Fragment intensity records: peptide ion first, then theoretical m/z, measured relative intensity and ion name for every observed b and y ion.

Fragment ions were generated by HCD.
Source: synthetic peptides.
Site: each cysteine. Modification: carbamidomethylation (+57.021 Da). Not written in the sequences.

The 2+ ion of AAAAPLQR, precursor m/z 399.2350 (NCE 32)
#1 513.314 : 1.00 = y4
#2 143.081 : 0.62 = b2
#3 655.389 : 0.55 = y6
#4 214.119 : 0.47 = b3
#5 257.161 : 0.40 = y4^2+
#6 584.352 : 0.29 = y5
#7 175.119 : 0.19 = y1
#8 416.262 : 0.15 = y3
#9 303.178 : 0.09 = y2
#10 726.426 : 0.05 = y7
#11 292.679 : 0.03 = y5^2+
#12 285.156 : 0.02 = b4

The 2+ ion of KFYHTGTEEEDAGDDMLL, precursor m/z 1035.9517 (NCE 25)
#1 970.404 : 1.00 = b17^2+
#2 913.862 : 0.75 = b16^2+
#3 848.342 : 0.67 = b15^2+
#4 790.829 : 0.07 = b14^2+
#5 245.186 : 0.06 = y2
#6 704.804 : 0.06 = b12^2+
#7 1337.564 : 0.06 = b11
#8 576.293 : 0.05 = b4
#9 677.341 : 0.04 = b5
#10 734.339 : 0.04 = y7
#11 964.452 : 0.04 = b8
#12 276.171 : 0.03 = b2
#13 376.226 : 0.03 = y3
#14 669.286 : 0.03 = b11^2+
#15 1093.495 : 0.03 = b9
#16 1222.537 : 0.03 = b10
#17 1408.602 : 0.03 = b12
#18 849.366 : 0.02 = y8

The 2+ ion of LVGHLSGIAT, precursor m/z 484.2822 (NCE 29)
#1 120.066 : 1.00 = y1
#2 777.462 : 0.87 = b8
#3 191.103 : 0.59 = y2
#4 664.378 : 0.48 = b7
#5 848.499 : 0.45 = b9
#6 520.324 : 0.15 = b5
#7 407.240 : 0.11 = b4
#8 755.405 : 0.10 = y8
#9 213.160 : 0.09 = b2
#10 607.356 : 0.07 = b6
#11 389.235 : 0.06 = b8^2+
#12 854.473 : 0.05 = y9
#13 424.753 : 0.04 = b9^2+
#14 332.692 : 0.02 = b7^2+

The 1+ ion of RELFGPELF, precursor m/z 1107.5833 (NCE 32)
#1 829.420 : 1.00 = b7
#2 603.325 : 0.33 = b5
#3 942.504 : 0.24 = b8
#4 546.303 : 0.18 = b4
#5 286.151 : 0.17 = b2
#6 505.266 : 0.13 = y4
#7 399.235 : 0.11 = b3

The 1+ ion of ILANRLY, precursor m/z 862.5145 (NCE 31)
#1 568.357 : 1.00 = b5
#2 681.441 : 0.38 = b6
#3 227.175 : 0.25 = b2
#4 412.255 : 0.13 = b4
#5 451.266 : 0.13 = y3

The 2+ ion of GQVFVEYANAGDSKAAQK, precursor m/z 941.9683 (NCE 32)
#1 186.087 : 1.00 = b2
#2 285.156 : 1.00 = b3
#3 1352.644 : 0.69 = y13
#4 1060.538 : 0.58 = y11
#5 1223.601 : 0.51 = y12
#6 989.501 : 0.49 = y10
#7 632.373 : 0.38 = y6
#8 804.421 : 0.38 = y8
#9 432.224 : 0.37 = b4
#10 1451.713 : 0.33 = y14
#11 875.458 : 0.31 = y9
#12 346.208 : 0.26 = y3
#13 1598.781 : 0.23 = y15
#14 417.246 : 0.15 = y4
#15 799.894 : 0.15 = y15^2+
#16 726.360 : 0.14 = y14^2+
#17 531.293 : 0.12 = b5
#18 849.428 : 0.11 = y16^2+
#19 275.171 : 0.10 = y2
#20 545.341 : 0.10 = y5
#21 147.113 : 0.08 = y1
#22 612.304 : 0.08 = y12^2+
#23 660.335 : 0.08 = b6
#24 747.400 : 0.08 = y7
#25 676.826 : 0.07 = y13^2+
#26 1079.516 : 0.06 = b10
#27 894.436 : 0.05 = b8
#28 913.458 : 0.05 = y17^2+
#29 823.398 : 0.04 = b7
#30 1537.728 : 0.04 = b15
#31 1608.765 : 0.04 = b16

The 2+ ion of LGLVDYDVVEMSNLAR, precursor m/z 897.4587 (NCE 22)
#1 919.467 : 1.00 = y8
#2 820.398 : 0.91 = y7
#3 1411.652 : 0.82 = y12
#4 1133.562 : 0.59 = y10
#5 875.451 : 0.54 = b8
#6 284.197 : 0.51 = b3
#7 691.356 : 0.43 = y6
#8 560.315 : 0.40 = y5
#9 1296.625 : 0.40 = y11
#10 498.292 : 0.35 = b5
#11 776.383 : 0.35 = b7
#12 383.265 : 0.34 = b4
#13 1018.535 : 0.34 = y9
#14 974.519 : 0.27 = b9
#15 473.283 : 0.21 = y4
#16 661.356 : 0.21 = b6
#17 246.156 : 0.18 = y2
#18 1103.562 : 0.16 = b10
#19 1510.721 : 0.16 = y13
#20 175.119 : 0.15 = y1
#21 755.864 : 0.11 = y13^2+
#22 1234.602 : 0.11 = b11
#23 812.406 : 0.08 = y14^2+
#24 359.240 : 0.06 = y3
#25 840.917 : 0.05 = y15^2+
#26 1321.634 : 0.05 = b12
#27 1548.761 : 0.05 = b14
#28 171.113 : 0.04 = b2
#29 1619.799 : 0.04 = b15
#30 706.330 : 0.02 = y12^2+
#31 1435.677 : 0.02 = b13

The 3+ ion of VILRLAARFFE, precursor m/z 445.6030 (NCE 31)
#1 561.825 : 1.00 = y9^2+
#2 618.367 : 0.71 = y10^2+
#3 853.457 : 0.04 = y7
#4 148.060 : 0.03 = y1
#5 213.160 : 0.03 = b2
#6 505.283 : 0.03 = y8^2+
#7 740.373 : 0.03 = y6
#8 447.306 : 0.02 = b8^2+
#9 594.374 : 0.02 = b10^2+
#10 669.336 : 0.02 = y5
#11 295.129 : 0.01 = y2
#12 520.840 : 0.01 = b9^2+